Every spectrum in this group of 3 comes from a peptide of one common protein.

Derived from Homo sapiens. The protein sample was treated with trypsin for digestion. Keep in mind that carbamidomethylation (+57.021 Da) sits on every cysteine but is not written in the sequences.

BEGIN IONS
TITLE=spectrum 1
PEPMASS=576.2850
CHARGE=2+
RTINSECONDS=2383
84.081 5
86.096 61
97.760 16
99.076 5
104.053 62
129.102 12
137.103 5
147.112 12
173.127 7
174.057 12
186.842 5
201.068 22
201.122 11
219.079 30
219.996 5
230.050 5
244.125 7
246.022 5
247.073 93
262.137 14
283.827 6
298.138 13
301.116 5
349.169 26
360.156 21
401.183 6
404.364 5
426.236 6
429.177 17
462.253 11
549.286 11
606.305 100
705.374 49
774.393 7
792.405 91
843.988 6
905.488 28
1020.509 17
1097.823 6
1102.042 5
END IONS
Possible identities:
  MDLSVGSLSDK, confident
Ion assignments: 84.081 = Imm-K-17; 86.096 = Imm-L/I; 104.053 = Imm-M; 129.102 = y1-18; 147.112 = y1; 173.127 = int LS-28; 201.122 = int LS; 219.079 = a2; 244.125 = y2-18; 247.073 = b2; 262.137 = y2; 349.169 = y3; 360.156 = b3; 429.177 = b4-18; 462.253 = y4; 549.286 = y5; 606.305 = y6; 705.374 = y7; 774.393 = y8-18; 792.405 = y8; 905.488 = y9; 1020.509 = y10

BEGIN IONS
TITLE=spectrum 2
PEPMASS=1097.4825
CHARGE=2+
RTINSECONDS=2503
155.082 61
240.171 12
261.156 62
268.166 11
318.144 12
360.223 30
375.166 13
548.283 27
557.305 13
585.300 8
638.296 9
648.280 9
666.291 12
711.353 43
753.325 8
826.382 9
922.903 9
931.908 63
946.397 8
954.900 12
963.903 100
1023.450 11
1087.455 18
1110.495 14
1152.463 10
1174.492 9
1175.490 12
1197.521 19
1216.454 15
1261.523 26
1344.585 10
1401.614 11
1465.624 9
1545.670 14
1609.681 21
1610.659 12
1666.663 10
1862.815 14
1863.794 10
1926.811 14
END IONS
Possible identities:
  GPIPGYGSGFSSGGM(ox)DYGMVGGK, confident
Ion assignments: 155.082 = b2; 240.171 = a3; 261.156 = y3; 268.166 = b3; 318.144 = int PGY; 360.223 = y4; 375.166 = int PGYG; 548.283 = y6; 557.305 = a6; 585.300 = b6; 711.353 = y7; 826.382 = y8; 931.908 = y20-64^2; 954.900 = y20-18^2; 963.903 = y20^2; 1087.455 = y11; 1110.495 = y12-64; 1174.492 = y12; 1175.490 = y12 isotope; 1197.521 = y13-64; 1261.523 = y13; 1344.585 = y14-64; 1401.614 = y15-64; 1465.624 = y15; 1545.670 = y17-64; 1609.681 = y17; 1862.815 = y20-64; 1926.811 = y20

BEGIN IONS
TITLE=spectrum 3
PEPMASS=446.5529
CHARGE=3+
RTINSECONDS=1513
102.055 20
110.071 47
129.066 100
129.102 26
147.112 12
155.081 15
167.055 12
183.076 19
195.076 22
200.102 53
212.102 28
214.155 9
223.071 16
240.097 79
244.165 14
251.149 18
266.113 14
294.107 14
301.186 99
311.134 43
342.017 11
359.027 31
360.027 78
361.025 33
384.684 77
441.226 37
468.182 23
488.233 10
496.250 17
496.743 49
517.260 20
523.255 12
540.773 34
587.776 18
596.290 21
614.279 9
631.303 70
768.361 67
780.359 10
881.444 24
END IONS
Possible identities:
  EQAQIHNTDGPK, confident
Ion assignments: 102.055 = a1; 110.071 = Imm-H; 129.102 = y1-18; 147.112 = y1; 155.081 = int GP; 200.102 = int QA; 240.097 = b2-18; 244.165 = y2; 251.149 = int IH; 301.186 = y3; 311.134 = b3-18; 384.684 = y7^2; 441.226 = y8^2; 468.182 = int HNTD; 496.250 = y9-18^2; 496.743 = y9-17^2; 517.260 = y5; 540.773 = y10^2; 596.290 = y11-17^2; 614.279 = y6-17; 631.303 = y6; 768.361 = y7; 881.444 = y8

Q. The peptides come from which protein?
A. Trinucleotide repeat-containing gene 6B protein (TNRC6B, Q9UPQ9).